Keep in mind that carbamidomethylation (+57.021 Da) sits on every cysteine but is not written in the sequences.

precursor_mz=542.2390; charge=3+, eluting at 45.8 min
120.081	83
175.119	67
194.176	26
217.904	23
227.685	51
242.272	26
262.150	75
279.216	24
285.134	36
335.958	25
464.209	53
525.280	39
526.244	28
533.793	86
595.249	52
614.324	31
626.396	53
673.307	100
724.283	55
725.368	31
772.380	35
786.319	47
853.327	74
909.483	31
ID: HFPGSFVEEMSDSR
P(correct): 0.99
Formula: C70H101N19O24S; Protein match: Protein THEMIS2 (THEMIS2, Q5TEJ8); Protein positions: 425-438; Termini: one end was not made by the enzyme
Identified fragments:
y1: 175.119
y2: 262.150
y4: 464.209
y5: 595.249
y7: 853.327
b2: 285.134
b5: 526.244
b6: 673.307
b7: 772.380
imm(F): 120.081

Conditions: Sample: Homo sapiens. The sample: material: colon biopsy tissue; clinical group: severe ulcerative colitis; treatment: none (no infliximab history). The sample was digested using trypsin. Acquisition details: instrument Orbitrap Exploris 480, fragmentation HCD.